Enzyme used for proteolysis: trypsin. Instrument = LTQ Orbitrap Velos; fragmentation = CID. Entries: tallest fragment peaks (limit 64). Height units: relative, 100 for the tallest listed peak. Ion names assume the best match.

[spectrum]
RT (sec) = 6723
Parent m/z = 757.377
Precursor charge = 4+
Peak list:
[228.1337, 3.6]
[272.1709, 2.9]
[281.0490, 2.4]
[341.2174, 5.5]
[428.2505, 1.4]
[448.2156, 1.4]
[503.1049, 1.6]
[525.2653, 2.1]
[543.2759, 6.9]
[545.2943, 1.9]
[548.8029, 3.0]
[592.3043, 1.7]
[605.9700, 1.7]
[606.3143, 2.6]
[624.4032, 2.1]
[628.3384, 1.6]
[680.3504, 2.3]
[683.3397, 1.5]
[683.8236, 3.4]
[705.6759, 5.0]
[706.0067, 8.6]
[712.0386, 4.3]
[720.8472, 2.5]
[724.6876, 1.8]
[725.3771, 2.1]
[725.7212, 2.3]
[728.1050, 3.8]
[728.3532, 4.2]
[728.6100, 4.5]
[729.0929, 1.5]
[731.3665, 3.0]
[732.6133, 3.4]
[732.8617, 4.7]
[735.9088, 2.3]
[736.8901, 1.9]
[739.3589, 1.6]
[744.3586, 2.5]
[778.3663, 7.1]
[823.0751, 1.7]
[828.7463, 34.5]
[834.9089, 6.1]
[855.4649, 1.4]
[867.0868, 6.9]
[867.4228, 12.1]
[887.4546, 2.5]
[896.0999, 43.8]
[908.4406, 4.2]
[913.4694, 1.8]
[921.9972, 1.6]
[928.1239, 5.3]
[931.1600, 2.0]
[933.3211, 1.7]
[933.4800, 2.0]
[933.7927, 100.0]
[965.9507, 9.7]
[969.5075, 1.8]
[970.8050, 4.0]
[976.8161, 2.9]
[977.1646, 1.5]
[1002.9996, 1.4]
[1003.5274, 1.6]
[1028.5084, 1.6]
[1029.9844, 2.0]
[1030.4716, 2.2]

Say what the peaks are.
  228.1337 b2
  341.2174 b3
  428.2505 b4
  525.2653 b5-H2O
  543.2759 b5
  548.8029 b10(2+)
  592.3043 y10(2+)
  605.9700 y15(3+)
  606.3143 b11(2+)
  720.8472 y12(2+)
  724.6876 y18(3+)
  732.6133 y25(4+)
  732.8617 y25(4+) iso1
  778.3663 y13(2+)
  828.7463 y21(3+)
  834.9089 y14(2+)
  867.0868 y22(3+)
  867.4228 y22(3+) iso1
  896.0999 y23(3+)
  908.4406 y15(2+)
  933.7927 y24(3+)
  965.9507 y16(2+)
  969.5075 y8
  1029.9844 y17(2+)

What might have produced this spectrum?
VQISDPSKIQDFLDQEVDTFKEMVSK
Conf.: 99%